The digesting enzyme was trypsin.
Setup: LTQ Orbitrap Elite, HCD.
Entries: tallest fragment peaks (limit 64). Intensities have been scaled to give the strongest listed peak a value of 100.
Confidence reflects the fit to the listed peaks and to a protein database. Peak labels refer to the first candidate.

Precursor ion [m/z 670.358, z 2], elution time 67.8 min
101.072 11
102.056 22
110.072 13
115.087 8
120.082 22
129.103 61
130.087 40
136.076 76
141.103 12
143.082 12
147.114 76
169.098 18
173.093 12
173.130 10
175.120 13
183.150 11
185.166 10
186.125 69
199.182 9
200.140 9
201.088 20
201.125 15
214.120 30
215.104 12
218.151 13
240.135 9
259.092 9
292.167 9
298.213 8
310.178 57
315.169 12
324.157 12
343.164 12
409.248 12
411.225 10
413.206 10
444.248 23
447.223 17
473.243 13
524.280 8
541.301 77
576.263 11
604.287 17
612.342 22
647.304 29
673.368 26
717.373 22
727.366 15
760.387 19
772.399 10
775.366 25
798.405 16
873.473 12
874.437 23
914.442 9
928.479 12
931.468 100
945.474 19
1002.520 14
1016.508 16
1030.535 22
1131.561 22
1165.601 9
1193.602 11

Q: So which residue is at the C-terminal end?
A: K, lysine.

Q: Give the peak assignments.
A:
* 102.056 = immonium E
* 120.082 = immonium F
* 129.103 = y1-18
* 130.087 = y1-17
* 136.076 = immonium Y
* 147.114 = y1
* 292.167 = y2-18
* 310.178 = y2
* 409.248 = y3
* 524.280 = y4
* 604.287 = b5
* 717.373 = b6
* 914.442 = b8-17
* 931.468 = b8
* 1030.535 = b9
* 1165.601 = y10-18
* 1193.602 = b10

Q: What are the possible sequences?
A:
1. REFNGLVDVYK - 99%